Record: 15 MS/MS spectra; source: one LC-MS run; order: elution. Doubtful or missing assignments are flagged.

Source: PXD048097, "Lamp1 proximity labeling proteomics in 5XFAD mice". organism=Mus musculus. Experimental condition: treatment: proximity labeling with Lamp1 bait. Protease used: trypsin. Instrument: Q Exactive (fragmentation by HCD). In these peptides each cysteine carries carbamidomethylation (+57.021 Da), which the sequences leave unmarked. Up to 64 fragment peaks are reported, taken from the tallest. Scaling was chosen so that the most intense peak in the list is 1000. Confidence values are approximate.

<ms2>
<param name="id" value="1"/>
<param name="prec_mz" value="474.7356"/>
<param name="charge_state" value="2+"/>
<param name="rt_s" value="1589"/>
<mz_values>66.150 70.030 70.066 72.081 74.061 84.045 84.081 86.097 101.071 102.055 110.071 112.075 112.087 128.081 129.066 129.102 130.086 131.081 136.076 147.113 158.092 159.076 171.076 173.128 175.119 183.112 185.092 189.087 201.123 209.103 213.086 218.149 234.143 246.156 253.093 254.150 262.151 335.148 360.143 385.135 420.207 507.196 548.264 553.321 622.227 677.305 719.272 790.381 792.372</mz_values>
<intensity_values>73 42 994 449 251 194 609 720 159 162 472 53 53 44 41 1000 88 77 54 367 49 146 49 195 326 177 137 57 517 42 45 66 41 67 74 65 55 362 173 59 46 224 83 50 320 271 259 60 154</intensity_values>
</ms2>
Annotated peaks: immonium E-H2O = 84.045, immonium K-NH3 = 84.081, immonium L/I = 86.097, immonium Q = 101.071, immonium E = 102.055, y1-H2O = 129.102, y1-NH3 = 130.086, a2 = 131.081, y1 = 147.113, b2 = 159.076, y2-NH3 = 201.123, y2 = 218.149, b3-H2O = 254.150, y4 = 420.207, y5 = 548.264, y6 = 677.305
Assignment: ASLEQDSAK
Confidence in the match: high
Not ruled out: nothing close
Mass error: +0.7 ppm; Bond coverage: 6 of 8; From protein: Early endosome antigen 1 (Eea1, Q8BL66); Location: 1085-1093; Order not fixed by the main ion series: A1-S2, D6-S7

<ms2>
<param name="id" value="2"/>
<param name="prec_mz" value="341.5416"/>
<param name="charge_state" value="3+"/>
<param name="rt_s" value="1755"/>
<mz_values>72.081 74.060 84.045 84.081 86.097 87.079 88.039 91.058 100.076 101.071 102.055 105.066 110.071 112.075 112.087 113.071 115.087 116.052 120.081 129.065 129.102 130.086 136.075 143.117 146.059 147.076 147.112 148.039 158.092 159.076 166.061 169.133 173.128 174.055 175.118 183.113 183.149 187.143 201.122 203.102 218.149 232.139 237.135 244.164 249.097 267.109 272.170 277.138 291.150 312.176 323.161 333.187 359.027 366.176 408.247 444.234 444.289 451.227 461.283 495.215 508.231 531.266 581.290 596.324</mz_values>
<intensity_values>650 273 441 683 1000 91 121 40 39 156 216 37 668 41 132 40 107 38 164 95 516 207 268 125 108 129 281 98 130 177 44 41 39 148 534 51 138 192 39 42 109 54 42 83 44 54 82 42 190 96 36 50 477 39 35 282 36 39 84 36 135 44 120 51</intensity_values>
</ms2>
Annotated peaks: y1²⁺ = 74.060, immonium K-NH3 = 84.081, immonium L/I = 86.097, immonium H = 110.071, immonium R-NH3 = 112.087, y1-H2O = 129.102, y1-NH3 = 130.086, y1 = 147.112, a2 = 187.143, y2-NH3 = 201.122, y2 = 218.149, y8²⁺ = 461.283
Assignment: TLRPLSHAK
Confidence in the match: fairly high
Not ruled out: nothing close
Mass error: -0.3 ppm; Bond coverage: 3 of 8; From protein: SH2 domain-containing protein 5 (Sh2d5, Q8JZW5); Location: 412-420; Order not fixed by the main ion series: L2-H7

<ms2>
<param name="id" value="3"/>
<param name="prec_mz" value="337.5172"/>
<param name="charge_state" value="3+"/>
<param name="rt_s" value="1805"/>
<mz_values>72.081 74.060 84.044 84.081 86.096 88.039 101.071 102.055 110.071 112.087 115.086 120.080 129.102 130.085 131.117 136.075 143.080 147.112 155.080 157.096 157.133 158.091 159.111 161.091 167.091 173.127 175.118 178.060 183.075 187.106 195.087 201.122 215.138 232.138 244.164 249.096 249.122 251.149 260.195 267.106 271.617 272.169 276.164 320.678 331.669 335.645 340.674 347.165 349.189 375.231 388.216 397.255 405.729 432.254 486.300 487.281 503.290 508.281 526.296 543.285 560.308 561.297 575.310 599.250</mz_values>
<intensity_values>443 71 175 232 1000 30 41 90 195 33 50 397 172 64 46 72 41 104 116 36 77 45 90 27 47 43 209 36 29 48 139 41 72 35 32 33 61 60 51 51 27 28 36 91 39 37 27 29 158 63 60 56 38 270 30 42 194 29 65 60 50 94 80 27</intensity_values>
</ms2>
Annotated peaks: immonium V = 72.081, immonium T = 74.060, immonium E-H2O = 84.044, immonium L/I = 86.096, immonium Q = 101.071, a1 = 102.055, immonium H = 110.071, immonium R-NH3 = 112.087, y1-NH3 = 158.091, internal-GH-CO = 167.091, internal-VT-CO = 173.127, y1 = 175.118, b2-H2O = 183.075, internal-GH = 195.087, internal-VT = 201.122, y2 = 276.164, y5²⁺ = 320.678, y6-NH3²⁺ = 340.674, y6²⁺ = 349.189, y3 = 375.231, y7²⁺ = 405.729, y4 = 503.290
Assignment: EALGHQVTR
Confidence in the match: high
Not ruled out: nothing close
Mass error: -0.7 ppm; Bond coverage: 7 of 8; From protein: Probable arginine--tRNA ligase, mitochondrial (Rars2, Q3U186); Location: 159-167; Order not fixed by the main ion series: E1-A2

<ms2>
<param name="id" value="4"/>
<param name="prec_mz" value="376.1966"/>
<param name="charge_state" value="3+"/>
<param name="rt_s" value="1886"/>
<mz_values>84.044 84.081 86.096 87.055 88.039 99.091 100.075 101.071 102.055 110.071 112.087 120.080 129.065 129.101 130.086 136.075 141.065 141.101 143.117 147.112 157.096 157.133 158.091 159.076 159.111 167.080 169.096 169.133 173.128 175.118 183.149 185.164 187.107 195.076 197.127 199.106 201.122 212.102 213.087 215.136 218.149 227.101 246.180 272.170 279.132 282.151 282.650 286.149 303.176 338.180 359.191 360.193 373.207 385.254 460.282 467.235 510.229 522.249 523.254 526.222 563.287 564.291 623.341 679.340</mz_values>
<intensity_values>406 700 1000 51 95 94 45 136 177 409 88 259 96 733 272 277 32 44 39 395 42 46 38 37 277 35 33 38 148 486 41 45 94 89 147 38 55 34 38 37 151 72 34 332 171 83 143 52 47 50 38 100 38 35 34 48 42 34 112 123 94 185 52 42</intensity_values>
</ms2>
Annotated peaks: immonium Q-NH3 = 84.044, immonium L/I = 86.096, immonium Q = 101.071, immonium R-NH3 = 112.087, immonium Y = 136.075, y1-NH3 = 158.091, y1 = 175.118, a2 = 185.164, y4²⁺ = 282.151, y2 = 338.180, y4 = 563.287, b5 = 564.291
Assignment: VLMYGQPYR
Confidence in the match: medium
Not ruled out: nothing close

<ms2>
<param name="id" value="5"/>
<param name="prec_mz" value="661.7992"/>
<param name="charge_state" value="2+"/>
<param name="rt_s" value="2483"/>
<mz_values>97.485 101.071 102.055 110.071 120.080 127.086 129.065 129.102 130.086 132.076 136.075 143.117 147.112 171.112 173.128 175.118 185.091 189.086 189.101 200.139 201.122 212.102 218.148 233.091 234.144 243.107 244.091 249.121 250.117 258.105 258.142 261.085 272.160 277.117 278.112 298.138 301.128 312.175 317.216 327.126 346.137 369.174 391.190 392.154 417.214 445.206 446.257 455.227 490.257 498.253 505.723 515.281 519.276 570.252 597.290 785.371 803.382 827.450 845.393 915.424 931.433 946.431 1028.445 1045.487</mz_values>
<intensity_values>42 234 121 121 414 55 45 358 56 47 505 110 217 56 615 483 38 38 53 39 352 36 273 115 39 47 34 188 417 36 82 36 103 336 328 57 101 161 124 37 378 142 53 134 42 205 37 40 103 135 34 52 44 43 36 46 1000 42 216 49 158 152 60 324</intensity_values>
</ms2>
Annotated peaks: immonium Q = 101.071, immonium E = 102.055, immonium Y = 136.075, y1 = 175.118, a2 = 250.117, b2-NH3 = 261.085, b2 = 278.112, y3 = 391.190, b3 = 392.154, y4 = 490.257, y7-H2O = 785.371, y7 = 803.382, y8 = 931.433, y9-NH3 = 1028.445, y9 = 1045.487
Assignment: NYNQPSEVTDR
Confidence in the match: high
Not ruled out: nothing close
Mass error: -4.5 ppm; Bond coverage: 6 of 10; From protein: CaM kinase-like vesicle-associated protein (Camkv, Q3UHL1); Location: 13-23; Order not fixed by the main ion series: N1-Y2, P5-E7, T9-D10

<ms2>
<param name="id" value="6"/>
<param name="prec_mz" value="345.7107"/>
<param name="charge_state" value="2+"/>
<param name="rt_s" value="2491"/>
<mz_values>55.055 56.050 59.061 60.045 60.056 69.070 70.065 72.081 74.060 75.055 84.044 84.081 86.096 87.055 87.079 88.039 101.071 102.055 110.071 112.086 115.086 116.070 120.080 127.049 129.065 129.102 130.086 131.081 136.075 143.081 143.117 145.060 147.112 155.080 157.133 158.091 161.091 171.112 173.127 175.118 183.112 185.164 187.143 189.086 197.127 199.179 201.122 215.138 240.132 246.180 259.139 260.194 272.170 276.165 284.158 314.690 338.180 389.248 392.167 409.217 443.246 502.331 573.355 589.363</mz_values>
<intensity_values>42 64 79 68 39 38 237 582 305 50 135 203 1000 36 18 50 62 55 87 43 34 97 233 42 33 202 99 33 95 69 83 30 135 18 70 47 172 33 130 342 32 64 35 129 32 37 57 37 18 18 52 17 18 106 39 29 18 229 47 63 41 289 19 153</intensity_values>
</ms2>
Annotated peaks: a1 = 60.045, immonium V = 72.081, immonium T = 74.060, immonium K-NH3 = 84.081, y1-H2O = 129.102, y1-NH3 = 130.086, y1 = 147.112, a2 = 161.091, b2 = 189.086, y2-NH3 = 201.122, y5 = 502.331
Assignment: STVGKAK
Confidence in the match: low
Not ruled out: nothing close

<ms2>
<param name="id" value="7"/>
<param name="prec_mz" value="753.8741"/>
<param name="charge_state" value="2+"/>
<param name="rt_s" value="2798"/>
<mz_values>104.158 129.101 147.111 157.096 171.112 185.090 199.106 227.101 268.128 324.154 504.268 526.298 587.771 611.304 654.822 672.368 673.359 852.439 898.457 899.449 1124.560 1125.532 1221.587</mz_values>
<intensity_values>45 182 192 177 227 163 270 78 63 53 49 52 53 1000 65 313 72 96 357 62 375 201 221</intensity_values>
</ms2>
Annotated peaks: y1-H2O = 129.101, y1 = 147.111, internal-PS-CO = 157.096, a2 = 171.112, internal-PS = 185.090, b2 = 199.106, internal-PE = 227.101, b3-H2O = 268.128, internal-PPE = 324.154, y5 = 504.268, y12²⁺ = 611.304, y13²⁺ = 654.822, y7 = 672.368, y9 = 898.457, y11 = 1124.560, y12 = 1221.587
Assignment: TPSPPEPEPAGTAQK
Confidence in the match: high
Not ruled out: nothing close
Mass error: -1.7 ppm; Bond coverage: 7 of 14; From protein: Breast carcinoma-amplified sequence 1 homolog (Bcas1, Q80YN3); Location: 523-537; Order not fixed by the main ion series: T1-P2, P5-E6, P7-E8, P9-A10, G11-Q14

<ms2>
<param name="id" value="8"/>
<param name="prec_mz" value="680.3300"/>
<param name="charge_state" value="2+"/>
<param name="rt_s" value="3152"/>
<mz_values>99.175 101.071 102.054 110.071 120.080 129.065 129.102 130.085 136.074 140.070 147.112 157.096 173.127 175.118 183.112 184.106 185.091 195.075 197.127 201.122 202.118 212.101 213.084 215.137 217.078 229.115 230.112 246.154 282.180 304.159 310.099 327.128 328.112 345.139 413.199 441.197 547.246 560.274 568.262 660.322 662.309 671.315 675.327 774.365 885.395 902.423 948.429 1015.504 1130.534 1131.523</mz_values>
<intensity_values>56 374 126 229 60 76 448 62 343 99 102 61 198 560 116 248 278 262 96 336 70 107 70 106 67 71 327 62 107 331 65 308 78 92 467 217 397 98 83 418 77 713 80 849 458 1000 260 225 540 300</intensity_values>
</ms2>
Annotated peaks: a1 = 101.071, immonium E = 102.054, y1 = 175.118, internal-DI-CO = 201.122, a2 = 202.118, b2-H2O = 212.101, b2-NH3 = 213.084, internal-TD = 217.078, internal-DI = 229.115, b2 = 230.112, y2 = 304.159, b3-H2O = 327.128, b3-NH3 = 328.112, b3 = 345.139, b4-NH3 = 441.197, y4 = 547.246, b5-H2O = 568.262, y5 = 660.322, prec-H2O²⁺ = 671.315, y6 = 774.365, y7-NH3 = 885.395, y7 = 902.423, y8 = 1015.504, y9 = 1130.534
Assignment: QTDIQNLNEER
Confidence in the match: high
Not ruled out: nothing close
Mass error: +2.1 ppm; Bond coverage: 8 of 10; From protein: GATOR2 complex protein MIOS (Mios, Q8VE19); Location: 480-490; Order not fixed by the main ion series: Q1-T2, N8-E9

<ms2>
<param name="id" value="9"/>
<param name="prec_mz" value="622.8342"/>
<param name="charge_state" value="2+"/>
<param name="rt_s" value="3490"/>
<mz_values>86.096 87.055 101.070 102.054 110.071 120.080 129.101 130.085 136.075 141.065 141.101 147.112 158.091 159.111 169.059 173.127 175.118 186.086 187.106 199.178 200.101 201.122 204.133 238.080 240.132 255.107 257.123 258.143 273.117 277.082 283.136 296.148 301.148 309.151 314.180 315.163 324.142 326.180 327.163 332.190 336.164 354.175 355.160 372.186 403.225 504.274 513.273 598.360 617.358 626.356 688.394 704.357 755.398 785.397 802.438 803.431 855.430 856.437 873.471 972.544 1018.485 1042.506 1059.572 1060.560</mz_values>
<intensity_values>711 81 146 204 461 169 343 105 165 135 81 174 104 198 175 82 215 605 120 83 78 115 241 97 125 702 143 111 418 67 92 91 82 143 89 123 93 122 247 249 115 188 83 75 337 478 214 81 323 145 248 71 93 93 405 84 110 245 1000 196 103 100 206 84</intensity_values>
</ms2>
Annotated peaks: immonium L/I = 86.096, a2 = 101.070, a3 = 158.091, y1 = 175.118, b3 = 186.086, b4-H2O = 255.107, b4 = 273.117, internal-GGSV = 301.148, b5-H2O = 354.175, b5 = 372.186, y8 = 873.471, y9 = 972.544, y10 = 1059.572
Assignment: AGGSVVLGQVDSR
Confidence in the match: fairly high
Not ruled out: nothing close
Mass error: +1.4 ppm; Bond coverage: 4 of 12; From protein: E3 ubiquitin-protein ligase DTX4 (Dtx4, Q6PDK8); Location: 40-52; Order not fixed by the main ion series: A1-G3, V6-S12

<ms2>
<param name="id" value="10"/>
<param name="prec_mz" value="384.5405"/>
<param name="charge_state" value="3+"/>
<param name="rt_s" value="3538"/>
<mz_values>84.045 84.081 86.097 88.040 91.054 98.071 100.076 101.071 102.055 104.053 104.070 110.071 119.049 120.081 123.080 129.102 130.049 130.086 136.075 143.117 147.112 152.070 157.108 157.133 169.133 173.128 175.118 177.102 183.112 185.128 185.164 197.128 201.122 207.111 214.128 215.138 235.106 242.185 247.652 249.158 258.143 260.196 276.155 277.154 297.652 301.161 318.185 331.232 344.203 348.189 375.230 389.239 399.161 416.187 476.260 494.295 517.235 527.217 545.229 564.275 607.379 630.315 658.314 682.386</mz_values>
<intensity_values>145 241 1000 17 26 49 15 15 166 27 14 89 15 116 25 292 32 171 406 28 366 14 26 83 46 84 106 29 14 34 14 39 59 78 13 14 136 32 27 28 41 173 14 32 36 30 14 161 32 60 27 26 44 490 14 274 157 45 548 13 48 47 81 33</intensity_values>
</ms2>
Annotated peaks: immonium E-H2O = 84.045, immonium K-NH3 = 84.081, immonium L/I = 86.097, immonium D = 88.040, immonium E = 102.055, y1-H2O = 129.102, y1-NH3 = 130.086, immonium Y = 136.075, y1 = 147.112, internal-AI-CO = 157.133, internal-AI = 185.128, internal-YA-CO = 207.111, b2 = 214.128, internal-YA = 235.106, y2-H2O = 242.185, y4²⁺ = 247.652, internal-LY-CO = 249.158, y2 = 260.196, internal-LY = 277.154, b3 = 301.161, y3 = 331.232, internal-LYA = 348.189, b4-NH3 = 399.161, b4 = 416.187, y4 = 494.295, a5 = 517.235, b5-H2O = 527.217, b5 = 545.229, y5 = 607.379, a6 = 630.315, b6 = 658.314
Assignment: RGSDELYAIK
Confidence in the match: high
Not ruled out: nothing close
Mass error: +1.2 ppm; Bond coverage: 8 of 9; From protein: Protein kinase C gamma type (Prkcg, P63318); Location: 371-380; Order not fixed by the main ion series: R1-G2

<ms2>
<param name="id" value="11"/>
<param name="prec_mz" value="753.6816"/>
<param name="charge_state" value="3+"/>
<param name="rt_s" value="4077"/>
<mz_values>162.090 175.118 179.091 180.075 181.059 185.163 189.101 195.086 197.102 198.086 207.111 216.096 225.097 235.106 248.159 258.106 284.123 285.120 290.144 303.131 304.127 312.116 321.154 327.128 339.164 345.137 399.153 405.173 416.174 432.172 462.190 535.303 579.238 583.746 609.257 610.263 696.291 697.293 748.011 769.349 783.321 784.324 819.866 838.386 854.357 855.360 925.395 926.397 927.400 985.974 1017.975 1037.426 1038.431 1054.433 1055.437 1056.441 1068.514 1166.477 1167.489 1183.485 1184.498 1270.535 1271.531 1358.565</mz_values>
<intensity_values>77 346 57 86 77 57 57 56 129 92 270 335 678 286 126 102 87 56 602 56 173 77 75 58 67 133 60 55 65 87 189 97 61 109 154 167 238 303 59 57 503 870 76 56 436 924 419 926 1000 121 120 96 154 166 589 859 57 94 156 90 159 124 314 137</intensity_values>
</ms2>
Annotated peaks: a2 = 197.102, b2 = 225.097, y2 = 248.159, y5 = 535.303, prec-NH3³⁺ = 748.011, y15²⁺ = 769.349, y16²⁺ = 819.866, y20-CH4SO²⁺ = 985.974, y20²⁺ = 1017.975, y10-CH4SO = 1068.514
Assignment: HSPGEITGPGGHFM[+15.9949]TSDSSLTK
Confidence in the match: low
Not ruled out: nothing close
Looks chimeric with: FSSQEAASSFGDDR, 2+, precursor 752.32. Ions: y1 = 175.118, b2 = 235.106, y2 = 290.144, y3 = 405.173, y4 = 462.190, b5 = 579.238, y5 = 609.257, y6 = 696.291, y7 = 783.321, y8 = 854.357, y9 = 925.395, y10 = 1054.433

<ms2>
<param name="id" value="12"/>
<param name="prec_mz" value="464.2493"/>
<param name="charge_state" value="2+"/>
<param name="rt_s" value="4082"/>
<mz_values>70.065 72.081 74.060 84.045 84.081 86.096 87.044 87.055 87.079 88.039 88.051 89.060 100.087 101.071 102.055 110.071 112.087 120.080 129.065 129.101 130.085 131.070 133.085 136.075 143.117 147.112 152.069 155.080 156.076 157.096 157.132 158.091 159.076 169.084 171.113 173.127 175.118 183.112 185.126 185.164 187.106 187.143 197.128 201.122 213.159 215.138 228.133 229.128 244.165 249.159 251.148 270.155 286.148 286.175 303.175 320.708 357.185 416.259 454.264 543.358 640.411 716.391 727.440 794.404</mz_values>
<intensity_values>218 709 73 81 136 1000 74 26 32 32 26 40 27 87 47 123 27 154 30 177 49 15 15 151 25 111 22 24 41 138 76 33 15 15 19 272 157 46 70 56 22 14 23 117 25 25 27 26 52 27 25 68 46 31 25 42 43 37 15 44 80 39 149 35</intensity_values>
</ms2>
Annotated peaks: immonium K-NH3 = 84.081, immonium L/I = 86.096, immonium R-NH3 = 112.087, immonium Y = 136.075, y1-NH3 = 158.091, a2 = 173.127, y1 = 175.118, b2-H2O = 183.112, b2 = 201.122
Assignment: SLSKYSSR
Confidence in the match: medium
Not ruled out: nothing close

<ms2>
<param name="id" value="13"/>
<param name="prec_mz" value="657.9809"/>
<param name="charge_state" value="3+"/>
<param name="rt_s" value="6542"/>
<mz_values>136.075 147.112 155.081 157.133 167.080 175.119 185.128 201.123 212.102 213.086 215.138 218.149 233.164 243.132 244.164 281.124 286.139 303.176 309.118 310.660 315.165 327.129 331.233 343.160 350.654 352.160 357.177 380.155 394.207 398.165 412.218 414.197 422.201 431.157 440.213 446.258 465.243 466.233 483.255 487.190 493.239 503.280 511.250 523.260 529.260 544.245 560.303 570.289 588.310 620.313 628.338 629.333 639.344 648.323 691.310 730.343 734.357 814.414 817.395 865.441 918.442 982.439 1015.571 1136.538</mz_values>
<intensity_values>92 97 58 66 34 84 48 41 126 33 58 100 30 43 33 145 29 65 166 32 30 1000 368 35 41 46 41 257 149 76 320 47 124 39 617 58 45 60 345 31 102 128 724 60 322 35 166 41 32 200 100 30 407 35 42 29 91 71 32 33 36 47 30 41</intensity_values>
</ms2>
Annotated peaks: immonium Y = 136.075, y1 = 175.119, y3 = 303.176, y6²⁺ = 310.660, y5 = 523.260, y6 = 620.313, b7 = 730.343, y7 = 734.357, y8-CH4SO = 817.395, y9-CH4SO = 918.442, y9 = 982.439
Assignment: VSPDM[+15.9949]AIFITM[+15.9949]NPGYAGR
Confidence in the match: fairly high
Not ruled out: nothing close
Mass error: -1.1 ppm; Bond coverage: 7 of 17; From protein: Cytoplasmic dynein 1 heavy chain 1 (Dync1h1, Q9JHU4); Location: 2006-2023; Order not fixed by the main ion series: V1-I7, F8-I9, T10-M11, G14-Y15, A16-G17

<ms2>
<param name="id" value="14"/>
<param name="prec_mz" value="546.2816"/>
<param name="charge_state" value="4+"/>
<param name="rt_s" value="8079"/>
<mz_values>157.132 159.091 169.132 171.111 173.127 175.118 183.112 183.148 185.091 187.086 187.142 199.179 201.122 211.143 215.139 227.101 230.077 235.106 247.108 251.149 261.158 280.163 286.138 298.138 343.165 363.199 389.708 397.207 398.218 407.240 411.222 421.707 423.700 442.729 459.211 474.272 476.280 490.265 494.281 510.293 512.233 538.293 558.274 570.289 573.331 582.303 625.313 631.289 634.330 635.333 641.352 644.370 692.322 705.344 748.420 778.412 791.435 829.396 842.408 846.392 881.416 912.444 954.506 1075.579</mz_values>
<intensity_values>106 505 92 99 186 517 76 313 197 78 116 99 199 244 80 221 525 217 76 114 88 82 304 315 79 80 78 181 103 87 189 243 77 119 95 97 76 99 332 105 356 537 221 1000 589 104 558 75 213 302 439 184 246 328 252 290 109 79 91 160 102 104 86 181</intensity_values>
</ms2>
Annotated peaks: y1 = 175.118, a2 = 183.148, b2 = 211.143, internal-AVD = 286.138, internal-PEA = 298.138, y6-CH4SO²⁺ = 389.708, internal-PEAV = 397.207, internal-LHF = 398.218, b4 = 411.222, y6²⁺ = 421.707, y3 = 459.211, y4-CH4SO = 494.281, b5 = 510.293, internal-PEAVD = 512.233, y9-CH4SO²⁺ = 538.293, y4 = 558.274, y9²⁺ = 570.289, internal-PSLHF = 582.303, b6 = 625.313, y5-CH4SO = 641.352, y5 = 705.344, y6-CH4SO = 778.412, b8 = 829.396, y6 = 842.408, b9-H2O = 912.444, y9-CH4SO = 1075.579
Assignment: LPEAVDFGTLPSLHFVHM[+15.9949]R
Confidence in the match: high
Not ruled out: nothing close
Mass error: -3.1 ppm; Bond coverage: 11 of 18; From protein: G-rich sequence factor 1 (Grsf1, Q8C5Q4); Location: 387-405; Order not fixed by the main ion series: L1-P2, E3-A4, F7-G8, T9-L10, P11-L13, H17-M18

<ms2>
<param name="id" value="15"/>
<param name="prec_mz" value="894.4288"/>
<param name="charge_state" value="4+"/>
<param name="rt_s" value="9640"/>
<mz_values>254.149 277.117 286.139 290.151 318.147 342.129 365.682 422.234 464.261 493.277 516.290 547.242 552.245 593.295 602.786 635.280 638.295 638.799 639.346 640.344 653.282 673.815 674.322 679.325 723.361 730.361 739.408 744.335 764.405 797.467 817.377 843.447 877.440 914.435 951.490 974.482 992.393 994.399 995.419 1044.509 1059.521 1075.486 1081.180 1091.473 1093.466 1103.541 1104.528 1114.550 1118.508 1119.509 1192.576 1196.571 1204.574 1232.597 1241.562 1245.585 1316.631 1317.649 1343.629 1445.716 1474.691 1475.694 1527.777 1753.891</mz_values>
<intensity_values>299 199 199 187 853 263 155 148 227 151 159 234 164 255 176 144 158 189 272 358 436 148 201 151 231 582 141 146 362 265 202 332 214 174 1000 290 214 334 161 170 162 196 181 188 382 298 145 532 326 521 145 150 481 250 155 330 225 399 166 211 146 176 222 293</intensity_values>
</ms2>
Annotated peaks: b3-CH4SO = 254.149, a3 = 290.151, b3 = 318.147, internal-DPE = 342.129, y6²⁺ = 365.682, y7²⁺ = 422.234, y4 = 464.261, y5 = 593.295, y10²⁺ = 602.786, y6 = 730.361, y13²⁺ = 764.405, b7-H2O = 817.377, y7 = 843.447, y15²⁺ = 877.440, y8 = 974.482, y9 = 1103.541, b10 = 1192.576, y10 = 1204.574, y11 = 1317.649, y13 = 1527.777, y15 = 1753.891
Assignment: M[+15.9949]AVQFELEDLNM[+15.9949]RPDPEPLLTEMIHEAAFR
Confidence in the match: fairly high
Not ruled out: nothing close
Mass error: -2.3 ppm; Bond coverage: 12 of 29; From protein: Mitochondrial-processing peptidase subunit alpha (Pmpca, Q9DC61); Location: 185-214; Order not fixed by the main ion series: M1-V3, Q4-L10, N11-D15, P16-E17, P18-L19, A27-R30